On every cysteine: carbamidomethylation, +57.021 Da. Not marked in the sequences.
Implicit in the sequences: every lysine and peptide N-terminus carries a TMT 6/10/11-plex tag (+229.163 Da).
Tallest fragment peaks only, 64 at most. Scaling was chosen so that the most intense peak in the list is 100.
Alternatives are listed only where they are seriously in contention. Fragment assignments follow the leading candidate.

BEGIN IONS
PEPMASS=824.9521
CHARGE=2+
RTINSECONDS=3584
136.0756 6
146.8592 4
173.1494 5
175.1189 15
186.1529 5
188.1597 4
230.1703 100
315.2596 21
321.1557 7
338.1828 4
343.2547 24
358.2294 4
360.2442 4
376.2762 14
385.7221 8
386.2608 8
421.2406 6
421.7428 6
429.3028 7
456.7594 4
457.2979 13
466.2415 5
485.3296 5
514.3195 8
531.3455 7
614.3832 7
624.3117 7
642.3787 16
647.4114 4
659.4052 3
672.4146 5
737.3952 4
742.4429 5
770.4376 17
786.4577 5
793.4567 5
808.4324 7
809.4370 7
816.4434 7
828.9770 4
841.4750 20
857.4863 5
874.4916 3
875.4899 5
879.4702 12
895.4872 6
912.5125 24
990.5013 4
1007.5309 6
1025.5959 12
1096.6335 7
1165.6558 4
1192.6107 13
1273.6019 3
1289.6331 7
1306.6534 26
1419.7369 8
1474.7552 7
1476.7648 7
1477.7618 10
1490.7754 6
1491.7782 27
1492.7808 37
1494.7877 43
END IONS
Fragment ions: 175.1189: y1 | 338.1828: y2 | 466.2415: y3 | 624.3117: y5 | 737.3952: y6 | 808.4324: y7 | 879.4702: y8 | 1007.5309: y9 | 1192.6107: y11 | 1306.6534: y12 | 343.2547: b1 | 457.2979: b2 | 514.3195: b3 | 642.3787: b4 | 770.4376: b5 | 841.4750: b6 | 912.5125: b7 | 1025.5959: b8 | 1096.6335: b9 | 321.1557: y2-NH3 | 990.5013: y9-NH3 | 1289.6331: y12-NH3 | 895.4872: b7-NH3 | 1165.6558: b10-H2O | 315.2596: a1 | 429.3028: a2 | 614.3832: a4 | 742.4429: a5 | 816.4434: p-NH3++ | 136.0756: immonium Y | 230.1703: whole tag
Match: LNGQQAALASQYR
How sure: 99%
Precursor error: +0.1 ppm
Matched intensity: 60%
Cleavages seen: 12 of 12
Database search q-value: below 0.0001
Protein: Protein PRRC2C (PRRC2C, Q9Y520)
Position in protein: 230-242
Species: Homo sapiens
Neutral mass: 1647.890 Da

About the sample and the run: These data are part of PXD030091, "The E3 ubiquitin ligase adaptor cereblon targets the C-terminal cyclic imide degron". The study's record names Homo sapiens and Bos taurus. Recorded for this sample: strain: HEK293T; material: cells. Protein cleavage by trypsin. Tandem mass spectra were obtained on Orbitrap Fusion Lumos by means of HCD fragmentation.